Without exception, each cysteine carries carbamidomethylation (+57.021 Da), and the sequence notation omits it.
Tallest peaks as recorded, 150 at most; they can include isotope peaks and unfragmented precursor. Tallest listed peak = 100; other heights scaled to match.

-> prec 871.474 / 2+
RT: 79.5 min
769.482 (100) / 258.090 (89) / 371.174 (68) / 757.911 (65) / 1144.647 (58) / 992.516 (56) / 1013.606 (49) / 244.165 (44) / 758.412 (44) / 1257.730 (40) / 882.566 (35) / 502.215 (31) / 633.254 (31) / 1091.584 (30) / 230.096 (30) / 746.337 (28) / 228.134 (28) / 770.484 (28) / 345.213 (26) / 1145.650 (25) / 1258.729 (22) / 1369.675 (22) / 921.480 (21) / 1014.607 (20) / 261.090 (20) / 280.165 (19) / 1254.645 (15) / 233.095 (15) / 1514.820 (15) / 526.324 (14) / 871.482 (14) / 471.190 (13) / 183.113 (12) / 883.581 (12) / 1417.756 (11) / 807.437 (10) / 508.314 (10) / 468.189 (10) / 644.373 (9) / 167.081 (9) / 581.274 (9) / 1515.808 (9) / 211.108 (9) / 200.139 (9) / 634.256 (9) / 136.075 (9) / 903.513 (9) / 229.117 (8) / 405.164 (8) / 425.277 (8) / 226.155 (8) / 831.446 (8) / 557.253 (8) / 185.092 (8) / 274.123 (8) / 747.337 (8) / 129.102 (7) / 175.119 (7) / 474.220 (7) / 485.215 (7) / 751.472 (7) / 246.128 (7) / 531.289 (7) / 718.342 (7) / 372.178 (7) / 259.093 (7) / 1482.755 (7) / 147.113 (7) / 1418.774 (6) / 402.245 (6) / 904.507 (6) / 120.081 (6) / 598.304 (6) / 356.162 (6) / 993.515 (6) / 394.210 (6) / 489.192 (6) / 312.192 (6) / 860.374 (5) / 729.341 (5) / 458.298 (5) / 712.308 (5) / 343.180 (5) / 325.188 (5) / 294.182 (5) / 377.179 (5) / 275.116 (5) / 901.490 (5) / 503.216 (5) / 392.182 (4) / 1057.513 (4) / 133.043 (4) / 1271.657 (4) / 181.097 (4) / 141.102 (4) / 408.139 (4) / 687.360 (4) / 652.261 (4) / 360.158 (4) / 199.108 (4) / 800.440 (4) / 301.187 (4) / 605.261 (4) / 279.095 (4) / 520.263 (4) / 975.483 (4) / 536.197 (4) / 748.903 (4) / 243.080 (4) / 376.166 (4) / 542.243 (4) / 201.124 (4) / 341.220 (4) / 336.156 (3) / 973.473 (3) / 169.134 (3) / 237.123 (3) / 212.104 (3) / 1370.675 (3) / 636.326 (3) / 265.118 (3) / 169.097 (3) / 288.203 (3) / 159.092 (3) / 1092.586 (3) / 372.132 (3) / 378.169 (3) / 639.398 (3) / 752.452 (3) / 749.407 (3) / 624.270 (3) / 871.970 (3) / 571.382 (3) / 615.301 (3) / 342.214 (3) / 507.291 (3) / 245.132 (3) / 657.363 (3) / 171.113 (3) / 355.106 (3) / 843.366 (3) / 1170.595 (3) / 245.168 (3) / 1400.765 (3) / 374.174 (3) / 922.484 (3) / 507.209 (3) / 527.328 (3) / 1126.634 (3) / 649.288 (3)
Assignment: LNPCLMMIPTLLTPK (99%)
Molecular formula: C78H136N18O20S3; Calculated mass: 1740.9340 Da; Matched intensity: 55%; Cleavages seen: 12 of 14; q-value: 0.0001; Taxon: Psylliodes chrysocephalus; Precursor neutral mass: 1740.933 Da
Peaks accounted for:
- y1 +K, 147.113
- y2 +P, 244.165
- y3 +T, 345.213
- y4 +L, 458.298
- y5 +L, 571.382
- y7 +PT, 769.482
- y8 +I, 882.566
- y9 +M, 1013.606
- y10 +M, 1144.647
- y11 +L, 1257.730
- y12 +C, 1417.756
- y13 +P, 1514.820
- y13++, 757.911
- b2 +LN, 228.134
- b3 +P, 325.188
- b4 +C, 485.215
- b5 +L, 598.304
- b6 +M, 729.341
- b8 +MI, 973.473
- y1-H2O, 129.102
- y2-H2O, 226.155
- y7-H2O, 751.472
- y7-NH3, 752.452
- y10-H2O, 1126.634
- y13-H2O++, 748.903
- b2-NH3, 211.108
- b4-NH3, 468.189
- b5-NH3, 581.274
- a2, 200.139
- internal IPT-H2O, 294.182
- internal IPT, 312.192
- internal PCL, 371.174
- internal NPC, 372.132
- internal CLM, 405.164
- internal IPTL, 425.277
- internal PCLM, 502.215
- internal PTLLT, 526.324
- internal PCLMM, 633.254
- internal PCLMMI, 746.337
- imm. C(cam), 133.043
- y2 M+1, 245.168
- internal PCL M+1, 372.178
- internal PCLM M+1, 503.216
- internal PTLLT M+1, 527.328
- internal PCLMM M+1, 634.256
- internal PCLMMI M+1, 747.337
- y13-H2O++ M+1, 749.407
- y13++ M+1, 758.412
- y7 M+1, 770.484
- y9 M+1, 1014.607
- y10 M+1, 1145.650
- y11 M+1, 1258.729

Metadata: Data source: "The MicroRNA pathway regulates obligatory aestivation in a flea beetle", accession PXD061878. The sample comes from Psylliodes chrysocephalus. The sample: material: whole body, adult females (pool of 4). Protease for the digest: trypsin. Run on Q Exactive, fragmented with HCD.